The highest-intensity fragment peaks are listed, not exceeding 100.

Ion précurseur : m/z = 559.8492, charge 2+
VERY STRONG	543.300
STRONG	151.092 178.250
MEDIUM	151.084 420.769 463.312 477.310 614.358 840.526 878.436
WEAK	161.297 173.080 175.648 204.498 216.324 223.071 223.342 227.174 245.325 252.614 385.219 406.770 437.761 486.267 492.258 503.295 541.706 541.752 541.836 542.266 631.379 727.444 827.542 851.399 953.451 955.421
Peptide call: REVTKILLF
ID confidence: very high, 99%
Close rivals: none
Elemental formula: C53H91N13O13
Theoretical neutral mass: 1117.6859 Da
Bonds covered: 6 of 8
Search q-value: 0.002
From protein: Protein SDA1 homolog (SDAD1, Q9NVU7)
Protein's organism: Homo sapiens
Precursor neutral mass: 1117.684 Da
Order not shown by the fragments: R1-V3
Ion assignments: 385.219 (b3), 486.267 (b4), 614.358 (b5), 727.444 (b6), 840.526 (b7), 420.769 (b7²⁺), 477.310 (b8²⁺)

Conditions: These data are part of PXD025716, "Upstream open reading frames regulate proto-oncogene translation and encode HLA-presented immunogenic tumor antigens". The biological source of the sample is Homo sapiens. Recorded for this sample: material: CD34-enriched hematopoietic progenitor cells from mobilized blood; clinical group: benign (no hematological malignancy); extract: HLA class I peptides (W6/32 immunoaffinity); method: nano-LC-MS/MS, Orbitrap Fusion Lumos, CID, positive. A protease was not used on the sample before the peptides were measured. The fragmentation method was CID.